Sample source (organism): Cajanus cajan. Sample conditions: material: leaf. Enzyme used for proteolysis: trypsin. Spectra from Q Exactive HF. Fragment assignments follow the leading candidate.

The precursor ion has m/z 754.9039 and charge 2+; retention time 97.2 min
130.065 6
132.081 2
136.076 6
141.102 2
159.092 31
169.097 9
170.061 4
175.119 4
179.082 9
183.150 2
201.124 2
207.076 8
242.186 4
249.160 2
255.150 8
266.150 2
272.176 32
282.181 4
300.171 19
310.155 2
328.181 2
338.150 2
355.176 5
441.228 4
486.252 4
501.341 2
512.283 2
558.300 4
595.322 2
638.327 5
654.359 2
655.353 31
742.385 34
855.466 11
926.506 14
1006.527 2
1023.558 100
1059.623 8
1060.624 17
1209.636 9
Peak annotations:
175.119,y1
558.300,y6
655.353,y7
328.181,y7 2+
742.385,y8
855.466,y9
926.506,y10
1023.558,y11
512.283,y11 2+
1209.636,y12
300.171,b2
486.252,b3
638.327,y7-NH3
1006.527,y11-NH3
272.176,a2
141.102,internal PA-CO
169.097,internal PA
201.124,internal IS
266.150,internal PPA
282.181,internal PAI
355.176,internal WPA
159.092,imm W
Suggested sequence: WLWPAISPPASAGR (99%)
Modifications: none | Molecular formula: C72H105N19O17 | Theoretical neutral mass: 1507.7936 Da | Share of listed intensity explained: 78% | Species: Cajanus cajan | Precursor neutral mass: 1507.793 Da